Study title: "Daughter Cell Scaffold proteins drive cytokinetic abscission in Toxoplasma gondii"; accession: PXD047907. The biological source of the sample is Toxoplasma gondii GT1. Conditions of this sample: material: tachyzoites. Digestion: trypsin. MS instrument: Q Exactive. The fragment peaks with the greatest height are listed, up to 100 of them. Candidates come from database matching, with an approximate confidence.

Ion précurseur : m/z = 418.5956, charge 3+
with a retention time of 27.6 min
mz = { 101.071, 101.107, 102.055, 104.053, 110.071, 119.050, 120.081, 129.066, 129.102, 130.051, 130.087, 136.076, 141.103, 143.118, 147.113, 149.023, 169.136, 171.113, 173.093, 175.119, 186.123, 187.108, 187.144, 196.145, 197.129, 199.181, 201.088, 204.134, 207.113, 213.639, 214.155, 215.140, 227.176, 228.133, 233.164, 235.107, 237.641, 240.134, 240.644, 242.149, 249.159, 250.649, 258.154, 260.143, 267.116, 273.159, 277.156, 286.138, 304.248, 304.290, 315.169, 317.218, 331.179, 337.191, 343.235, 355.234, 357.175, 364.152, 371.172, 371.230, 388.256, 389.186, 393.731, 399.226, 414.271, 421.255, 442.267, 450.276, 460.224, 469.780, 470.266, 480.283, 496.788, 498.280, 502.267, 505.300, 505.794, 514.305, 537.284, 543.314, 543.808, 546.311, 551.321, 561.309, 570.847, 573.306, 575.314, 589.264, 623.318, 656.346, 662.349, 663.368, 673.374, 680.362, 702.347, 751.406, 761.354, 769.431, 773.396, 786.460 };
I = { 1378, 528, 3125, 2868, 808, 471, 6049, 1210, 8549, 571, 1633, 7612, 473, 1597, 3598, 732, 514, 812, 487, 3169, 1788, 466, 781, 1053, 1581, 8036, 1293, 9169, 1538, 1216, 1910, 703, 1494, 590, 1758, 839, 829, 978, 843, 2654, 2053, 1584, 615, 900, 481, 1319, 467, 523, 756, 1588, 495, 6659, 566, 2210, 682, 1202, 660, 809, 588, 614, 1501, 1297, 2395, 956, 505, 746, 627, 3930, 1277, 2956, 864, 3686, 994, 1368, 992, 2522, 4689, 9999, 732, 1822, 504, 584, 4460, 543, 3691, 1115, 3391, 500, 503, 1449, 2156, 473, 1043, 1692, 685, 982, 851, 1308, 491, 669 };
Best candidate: IIQILGTPSRR [0.99]
PTMs: none
Formula: C55H100N18O15
Precursor mass error: +2.7 ppm
Backbone bonds with an ion: 7 of 10
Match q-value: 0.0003
Protein: Putative cell-cycle-associated protein kinase GSK (TGGT1_265330, A0A125YY75)
Residues: 264-274
Organism: Toxoplasma gondii
Residues the ladder does not order: G6-T7, P8-R10
Labelled peaks: [(175.12, "y1"), (258.15, "y4++"), (673.37, "y6"), (337.19, "y6++"), (786.46, "y7"), (393.73, "y7++"), (450.28, "y8++"), (514.31, "y9++"), (570.85, "y10++"), (227.18, "b2"), (355.23, "b3"), (498.28, "y4-NH3"), (656.35, "y6-NH3"), (769.43, "y7-NH3"), (505.30, "y9-H2O++"), (505.79, "y9-NH3++"), (199.18, "a2"), (286.14, "int(TPS)"), (101.07, "imm. Q")]
Probable co-eluting peptide: MKEIAEAYLGK (3+), giving y1 147.11, y2 204.13, b2 260.14, y3 317.22, b3 389.19, y4 480.28, b4 502.27, y5 551.32, b5 573.31, y6 680.36, b6 702.35